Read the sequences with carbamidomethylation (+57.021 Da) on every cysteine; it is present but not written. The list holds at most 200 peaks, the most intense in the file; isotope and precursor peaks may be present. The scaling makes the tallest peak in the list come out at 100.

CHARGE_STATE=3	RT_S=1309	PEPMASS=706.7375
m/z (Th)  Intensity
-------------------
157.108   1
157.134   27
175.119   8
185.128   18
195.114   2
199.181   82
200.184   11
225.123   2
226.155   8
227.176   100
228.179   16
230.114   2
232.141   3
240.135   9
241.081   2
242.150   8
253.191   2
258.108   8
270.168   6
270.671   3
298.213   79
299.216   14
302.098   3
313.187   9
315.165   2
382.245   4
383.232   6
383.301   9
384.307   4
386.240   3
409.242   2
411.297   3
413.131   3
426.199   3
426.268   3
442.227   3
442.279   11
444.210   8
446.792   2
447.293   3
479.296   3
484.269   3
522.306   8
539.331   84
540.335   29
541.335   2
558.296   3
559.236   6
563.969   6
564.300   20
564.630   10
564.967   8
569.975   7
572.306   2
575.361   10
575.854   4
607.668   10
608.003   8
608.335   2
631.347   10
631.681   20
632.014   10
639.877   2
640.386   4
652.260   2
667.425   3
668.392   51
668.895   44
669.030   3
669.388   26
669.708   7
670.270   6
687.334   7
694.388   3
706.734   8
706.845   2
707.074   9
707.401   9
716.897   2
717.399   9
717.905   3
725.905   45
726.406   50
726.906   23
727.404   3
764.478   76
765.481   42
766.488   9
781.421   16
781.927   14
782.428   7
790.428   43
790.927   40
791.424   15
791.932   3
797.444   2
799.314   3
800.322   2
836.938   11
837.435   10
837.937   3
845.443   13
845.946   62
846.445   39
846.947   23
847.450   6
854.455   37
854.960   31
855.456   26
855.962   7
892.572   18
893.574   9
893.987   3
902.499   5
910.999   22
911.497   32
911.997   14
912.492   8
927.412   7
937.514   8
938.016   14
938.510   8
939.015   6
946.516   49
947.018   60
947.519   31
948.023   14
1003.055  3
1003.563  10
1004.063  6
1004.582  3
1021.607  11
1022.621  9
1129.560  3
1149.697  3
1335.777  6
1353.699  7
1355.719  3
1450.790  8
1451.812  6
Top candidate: unidentified
Precursor neutral mass: 2117.191 Da

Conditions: In terms of species, the sample is from Mus musculus. Sample details: strain: GAN-KP gastric cancer cells; material: extracellular vesicles from conditioned medium. The enzyme used for digestion was trypsin. The instrument used was Q Exactive.